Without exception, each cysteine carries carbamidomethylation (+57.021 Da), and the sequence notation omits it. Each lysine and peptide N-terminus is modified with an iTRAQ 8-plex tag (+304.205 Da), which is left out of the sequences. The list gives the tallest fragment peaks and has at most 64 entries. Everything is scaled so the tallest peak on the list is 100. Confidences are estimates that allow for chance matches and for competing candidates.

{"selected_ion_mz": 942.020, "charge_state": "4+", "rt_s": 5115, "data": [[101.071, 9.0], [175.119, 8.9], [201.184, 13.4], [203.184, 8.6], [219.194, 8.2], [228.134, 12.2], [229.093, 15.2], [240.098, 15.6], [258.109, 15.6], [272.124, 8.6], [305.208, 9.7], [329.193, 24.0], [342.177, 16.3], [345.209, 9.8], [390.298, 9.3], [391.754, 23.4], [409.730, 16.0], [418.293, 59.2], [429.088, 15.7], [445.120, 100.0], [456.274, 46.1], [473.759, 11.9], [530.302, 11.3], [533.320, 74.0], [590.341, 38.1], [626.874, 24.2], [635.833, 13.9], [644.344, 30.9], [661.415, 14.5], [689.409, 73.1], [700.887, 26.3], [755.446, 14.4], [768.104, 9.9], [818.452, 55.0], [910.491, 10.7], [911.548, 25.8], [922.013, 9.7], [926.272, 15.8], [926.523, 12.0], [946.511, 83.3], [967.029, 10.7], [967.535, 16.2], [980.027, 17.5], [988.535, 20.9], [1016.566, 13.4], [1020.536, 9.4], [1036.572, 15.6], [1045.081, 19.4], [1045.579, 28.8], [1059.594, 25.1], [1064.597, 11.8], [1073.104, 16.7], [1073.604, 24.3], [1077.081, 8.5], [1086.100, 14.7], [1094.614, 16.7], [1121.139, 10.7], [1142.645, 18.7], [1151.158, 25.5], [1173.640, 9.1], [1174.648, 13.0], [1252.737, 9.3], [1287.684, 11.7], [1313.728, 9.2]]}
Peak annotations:
175.12  y1 +R
329.19  y3 +PG
391.75  y7++
911.55  y8 +E
456.27  y8++
1252.74  y11 +LID
626.87  y11++
1020.54  y18++
1077.08  y19++ +I
418.29  b1 +I
533.32  b2 +D
590.34  b3 +G
689.41  b4 +V
818.45  b5 +E
946.51  b6 +Q
1059.59  b7 +L
1173.64  b8 +N
1287.68  b9 +N
1313.73  b21++
988.54  y18-CH4SO++
1045.08  y19-CH4SO++
1174.65  y21-NH3++
390.30  a1
661.42  a4
228.13  internal-LN
229.09  internal-NN
240.10  internal-EQ-H2O
258.11  internal-EQ
272.12  internal-DGV
342.18  internal-LNN
101.07  Imm-Q
305.21  tag ion
1045.58  y19-CH4SO++ isotope
Suggested sequence: IDGVEQLNNILVIGM[Oxidation]TNRPDLIDEALLRPGR, 0.99
PTMs: oxidation on M15
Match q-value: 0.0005
Observed mass: 3764.051 Da
Order not shown by the fragments: I10-V12, G14-D20, I22-D23, A25-R28, P29-G30

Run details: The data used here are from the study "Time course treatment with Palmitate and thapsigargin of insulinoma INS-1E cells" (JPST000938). Organism(s): Rattus rattus. Rat INS-1E insulinoma cells were treated with palmitate or thapsigargin over a time course (0, 4, 16, 24 h) in biological duplicate, each set labelled with iTRAQ 8-plex. The study maps the beta-cell proteome response to lipotoxicity and ER stress. The sample: material: INS-1E insulinoma cells; strain: INS-1E. The enzyme used for digestion was trypsin. Fragment spectra were generated by HCD and measured on LTQ Orbitrap Velos.